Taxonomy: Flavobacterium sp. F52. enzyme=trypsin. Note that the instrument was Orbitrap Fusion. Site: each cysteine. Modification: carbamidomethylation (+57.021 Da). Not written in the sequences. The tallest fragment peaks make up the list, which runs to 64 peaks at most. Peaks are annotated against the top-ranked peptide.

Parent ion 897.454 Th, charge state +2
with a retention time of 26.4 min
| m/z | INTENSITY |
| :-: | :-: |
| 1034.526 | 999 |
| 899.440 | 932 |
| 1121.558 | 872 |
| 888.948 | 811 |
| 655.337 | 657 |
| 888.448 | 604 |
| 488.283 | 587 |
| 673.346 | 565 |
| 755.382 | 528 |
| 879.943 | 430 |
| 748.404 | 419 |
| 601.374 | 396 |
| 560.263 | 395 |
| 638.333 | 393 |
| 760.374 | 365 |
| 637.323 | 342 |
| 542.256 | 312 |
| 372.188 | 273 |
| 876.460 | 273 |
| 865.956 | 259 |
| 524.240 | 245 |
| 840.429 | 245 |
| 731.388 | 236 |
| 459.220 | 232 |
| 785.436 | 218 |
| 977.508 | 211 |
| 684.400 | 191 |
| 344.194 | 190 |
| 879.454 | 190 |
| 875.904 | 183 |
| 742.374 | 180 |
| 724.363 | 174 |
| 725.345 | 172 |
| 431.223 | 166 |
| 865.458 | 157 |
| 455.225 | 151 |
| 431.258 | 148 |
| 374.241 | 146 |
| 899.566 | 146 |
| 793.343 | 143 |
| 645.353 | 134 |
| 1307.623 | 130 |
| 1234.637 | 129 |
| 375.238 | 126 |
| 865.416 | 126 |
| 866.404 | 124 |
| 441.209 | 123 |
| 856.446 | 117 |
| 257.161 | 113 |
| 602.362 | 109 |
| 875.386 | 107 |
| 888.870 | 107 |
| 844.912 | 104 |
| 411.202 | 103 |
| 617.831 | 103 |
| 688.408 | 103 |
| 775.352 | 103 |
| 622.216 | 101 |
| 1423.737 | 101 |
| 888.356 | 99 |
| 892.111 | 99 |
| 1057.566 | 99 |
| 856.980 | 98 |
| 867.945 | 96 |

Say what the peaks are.
m/z 374.24: y3 +VQK
m/z 431.26: y4 +G
m/z 488.28: y5 +G
m/z 601.37: y6 +L
m/z 748.40: y7 +M(+15.99)
m/z 876.46: y8 +Q
m/z 977.51: y9 +T
m/z 1034.53: y10 +G
m/z 1121.56: y11 +S
m/z 1234.64: y12 +I
m/z 617.83: y12^2
m/z 755.38: y15^2 +SST
m/z 840.43: y17^2 +GL
m/z 372.19: b5
m/z 459.22: b6 +S
m/z 560.26: b7 +T
m/z 673.35: b8 +I
m/z 760.37: b9 +S
m/z 257.16: y2-H2O
m/z 684.40: y7-CH4SO
m/z 731.39: y7-NH3
m/z 1057.57: y11-CH4SO
m/z 441.21: b6-H2O
m/z 542.26: b7-H2O
m/z 655.34: b8-H2O
m/z 742.37: b9-H2O
m/z 344.19: a5
m/z 431.22: a6
m/z 645.35: a8
m/z 865.46: prec-CH4SO^2
m/z 888.45: prec-H2O^2
m/z 888.95: prec-NH3^2
m/z 865.96: prec-CH4SO^2+i

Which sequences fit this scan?
GGGLSSTISGTQM(+15.99)LGGVQK - confident, 99%

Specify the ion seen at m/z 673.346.
At m/z 673.346 the ion is b8, which denotes the first 8 residues (GGGLSSTI), charge 1+.

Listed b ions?
b5, b6, b7, b8 and b9.

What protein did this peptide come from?
Protein-export membrane protein SecG (BB050_00777, A0AAC9CY70, Flavobacterium anhuiense), residues 29 to 47 (shared; other genes: 1).

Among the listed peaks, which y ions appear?
y3, y4, y5, y6, y7, y8, y9, y10, y11, y12, y15 and y17.